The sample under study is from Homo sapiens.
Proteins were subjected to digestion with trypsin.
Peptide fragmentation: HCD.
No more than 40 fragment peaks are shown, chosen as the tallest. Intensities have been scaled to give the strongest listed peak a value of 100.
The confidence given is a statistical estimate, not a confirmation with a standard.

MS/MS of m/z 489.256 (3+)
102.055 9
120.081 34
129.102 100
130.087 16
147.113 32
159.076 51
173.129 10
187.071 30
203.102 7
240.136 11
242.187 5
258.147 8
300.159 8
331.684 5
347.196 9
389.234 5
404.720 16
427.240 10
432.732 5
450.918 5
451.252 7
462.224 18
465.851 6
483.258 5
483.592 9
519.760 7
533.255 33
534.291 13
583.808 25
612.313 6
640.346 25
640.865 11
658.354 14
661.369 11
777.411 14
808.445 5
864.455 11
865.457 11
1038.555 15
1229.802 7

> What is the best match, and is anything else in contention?
DALKTEFKAN(deam)AEK
Confidence: 99%

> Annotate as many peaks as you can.
147.113 is y1, 347.196 is y3, 462.224 is y4, 533.255 is y5, 404.720 is y7^2, 519.760 is y9^2, 583.808 is y10^2, 640.346 is y11^2, 450.918 is y12^3, 187.071 is b2, 300.159 is b3, 129.102 is y1-H2O, 130.087 is y1-NH3, 258.147 is y2-H2O, 159.076 is a2, 483.258 is precursor-H2O^3, 242.187 is LK internal, 102.055 is immonium E, 120.081 is immonium F, 451.252 is y12^3 M+1